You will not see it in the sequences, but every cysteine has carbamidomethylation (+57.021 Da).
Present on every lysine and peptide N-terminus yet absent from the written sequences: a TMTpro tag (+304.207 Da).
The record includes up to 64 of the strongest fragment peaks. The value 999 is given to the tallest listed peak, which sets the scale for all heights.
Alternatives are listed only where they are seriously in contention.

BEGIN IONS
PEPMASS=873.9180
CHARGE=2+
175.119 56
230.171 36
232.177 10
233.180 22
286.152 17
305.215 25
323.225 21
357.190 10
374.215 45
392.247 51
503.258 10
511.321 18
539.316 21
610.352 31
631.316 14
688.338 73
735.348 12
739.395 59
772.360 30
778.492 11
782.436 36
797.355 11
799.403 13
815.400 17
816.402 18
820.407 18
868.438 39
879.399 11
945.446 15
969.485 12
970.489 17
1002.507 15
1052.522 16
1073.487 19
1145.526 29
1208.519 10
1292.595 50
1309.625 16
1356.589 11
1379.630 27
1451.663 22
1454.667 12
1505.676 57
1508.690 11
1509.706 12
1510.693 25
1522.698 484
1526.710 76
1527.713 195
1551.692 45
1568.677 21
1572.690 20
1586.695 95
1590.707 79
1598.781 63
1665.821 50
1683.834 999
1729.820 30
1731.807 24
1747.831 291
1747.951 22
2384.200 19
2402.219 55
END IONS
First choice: SFAEETM(ox)QEAQR, probable, 90%
Molecular formula: C66[13C]7H116N18[15N]2O27S
Precursor mass error: -0.0 ppm
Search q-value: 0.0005
Protein's organism: Python bivittatus
Neutral mass: 1745.821 Da
Order not shown by the fragments: A10-Q11
Peak identities: {"175.119": "y1", "374.215": "y3", "503.258": "y4", "631.316": "y5", "879.399": "y7", "1208.519": "y10", "392.247": "b1", "539.316": "b2", "610.352": "b3", "739.395": "b4", "868.438": "b5", "969.485": "b6", "286.152": "y2-NH3", "357.190": "y3-NH3", "815.400": "y7-CH4SO", "1073.487": "y9-CH4SO", "1052.522": "b7-CH4SO", "1309.625": "b9-CH4SO", "1356.589": "b9-NH3", "511.321": "a2", "305.215": "intact tag"}

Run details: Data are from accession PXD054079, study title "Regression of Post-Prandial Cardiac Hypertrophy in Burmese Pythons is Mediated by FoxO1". Sample species: Python bivittatus. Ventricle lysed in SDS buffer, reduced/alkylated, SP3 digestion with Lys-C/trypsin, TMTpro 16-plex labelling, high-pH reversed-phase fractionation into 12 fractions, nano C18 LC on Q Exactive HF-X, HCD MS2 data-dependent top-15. Sample details: material: heart ventricle tissue; mixed: pooled feeding timepoints (TMT multiplex). Digestion of the proteins employed trypsin. The peptides were measured on Q Exactive HF-X. Note that fragments of known charge are reported as if singly charged.